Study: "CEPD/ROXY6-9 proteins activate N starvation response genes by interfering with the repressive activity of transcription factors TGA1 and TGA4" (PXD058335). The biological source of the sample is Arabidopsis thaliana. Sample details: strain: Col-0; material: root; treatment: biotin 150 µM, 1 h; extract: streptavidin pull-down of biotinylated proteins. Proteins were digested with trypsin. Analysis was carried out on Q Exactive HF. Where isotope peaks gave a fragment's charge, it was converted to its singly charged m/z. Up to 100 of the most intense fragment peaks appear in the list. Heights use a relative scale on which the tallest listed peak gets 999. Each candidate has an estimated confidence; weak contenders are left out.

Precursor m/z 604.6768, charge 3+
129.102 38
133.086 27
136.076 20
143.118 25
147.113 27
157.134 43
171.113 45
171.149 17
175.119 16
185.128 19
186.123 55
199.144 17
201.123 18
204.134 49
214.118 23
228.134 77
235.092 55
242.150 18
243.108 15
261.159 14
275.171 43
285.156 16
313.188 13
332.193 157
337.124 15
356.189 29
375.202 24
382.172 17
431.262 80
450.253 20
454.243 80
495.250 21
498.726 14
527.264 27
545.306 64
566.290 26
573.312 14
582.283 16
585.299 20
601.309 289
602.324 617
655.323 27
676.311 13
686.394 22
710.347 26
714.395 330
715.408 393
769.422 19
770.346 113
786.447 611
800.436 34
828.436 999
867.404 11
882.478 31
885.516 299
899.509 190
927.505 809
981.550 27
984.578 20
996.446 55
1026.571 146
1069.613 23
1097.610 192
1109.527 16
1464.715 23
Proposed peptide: (+27.99)-RPATFLNVVALGNVGAGK (50%); RPAT(+27.99)FLNVVALGNVGAGK (30%)
These differ only in where the modification sits.
Assigned peaks, assuming the first:
| m/z | ion |
|---|---|
| 129.102 | y1-H2O |
| 143.118 | VA-CO internal |
| 147.113 | y1 |
| 157.134 | AL-CO internal |
| 171.113 | VA internal |
| 171.149 | VV-CO internal |
| 185.128 | AL internal |
| 186.123 | y2-H2O |
| 199.144 | VV internal |
| 204.134 | y2 |
| 214.118 | NV internal |
| 228.134 | LN internal |
| 242.150 | ALG internal |
| 261.159 | FL internal |
| 275.171 | y3 |
| 285.156 | LGN internal |
| 313.188 | NVV internal |
| 332.193 | y4 |
| 375.202 | FLN internal |
| 431.262 | y5 |
| 454.243 | b4 |
| 545.306 | y6 |
| 573.312 | a5 |
| 585.299 | y7-NH3 |
| 601.309 | b5 |
| 602.324 | y7 |
| 686.394 | a6 |
| 714.395 | b6 |
| 715.408 | y8 |
| 769.422 | b15 2+ |
| 786.447 | y9 |
| 800.436 | a7 |
| 828.436 | b7 |
| 885.516 | y10 |
| 899.509 | a8 |
| 927.505 | b8 |
| 984.578 | y11 |
| 1026.571 | b9 |
| 1069.613 | a10 |
| 1097.610 | b10 |